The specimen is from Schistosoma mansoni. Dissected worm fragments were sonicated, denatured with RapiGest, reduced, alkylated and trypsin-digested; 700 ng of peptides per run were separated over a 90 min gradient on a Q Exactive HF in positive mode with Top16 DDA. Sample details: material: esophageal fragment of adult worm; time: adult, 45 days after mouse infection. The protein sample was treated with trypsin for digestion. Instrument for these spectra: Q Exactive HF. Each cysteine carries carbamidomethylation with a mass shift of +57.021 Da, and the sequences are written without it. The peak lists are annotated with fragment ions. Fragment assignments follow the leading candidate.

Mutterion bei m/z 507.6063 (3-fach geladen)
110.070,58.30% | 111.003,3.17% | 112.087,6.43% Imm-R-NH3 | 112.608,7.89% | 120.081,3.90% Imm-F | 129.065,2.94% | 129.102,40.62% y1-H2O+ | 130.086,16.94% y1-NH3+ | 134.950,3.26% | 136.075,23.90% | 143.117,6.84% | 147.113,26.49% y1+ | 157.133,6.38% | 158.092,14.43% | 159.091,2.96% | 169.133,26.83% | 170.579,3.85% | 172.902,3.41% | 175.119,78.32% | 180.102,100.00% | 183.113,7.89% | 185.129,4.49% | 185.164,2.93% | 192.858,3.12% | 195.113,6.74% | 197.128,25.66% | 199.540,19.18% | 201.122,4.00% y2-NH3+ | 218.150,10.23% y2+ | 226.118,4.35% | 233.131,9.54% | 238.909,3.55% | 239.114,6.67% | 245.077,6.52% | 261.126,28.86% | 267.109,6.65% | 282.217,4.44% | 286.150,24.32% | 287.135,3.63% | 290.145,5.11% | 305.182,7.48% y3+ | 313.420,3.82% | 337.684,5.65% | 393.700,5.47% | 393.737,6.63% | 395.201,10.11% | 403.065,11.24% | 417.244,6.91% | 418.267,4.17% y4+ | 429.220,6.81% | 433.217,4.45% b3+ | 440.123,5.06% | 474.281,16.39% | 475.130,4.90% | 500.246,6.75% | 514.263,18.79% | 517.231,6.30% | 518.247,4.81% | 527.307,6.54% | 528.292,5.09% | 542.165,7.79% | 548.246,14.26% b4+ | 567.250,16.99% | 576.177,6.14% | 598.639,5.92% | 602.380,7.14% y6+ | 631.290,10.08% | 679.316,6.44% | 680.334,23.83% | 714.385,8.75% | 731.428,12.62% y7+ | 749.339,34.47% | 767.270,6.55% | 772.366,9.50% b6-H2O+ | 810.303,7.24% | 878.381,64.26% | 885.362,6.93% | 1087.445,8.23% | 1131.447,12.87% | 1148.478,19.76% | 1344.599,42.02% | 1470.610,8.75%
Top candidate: RFEDNKEAILSAK
Estimated probability: 90%
PTMs: none | Elemental formula: C66H109N19O22 | Backbone bonds with an ion: 8 of 12 | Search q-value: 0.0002 | Organism: Schistosoma mansoni | Residues the ladder does not order: R1-E3, N5-K6, A8-I9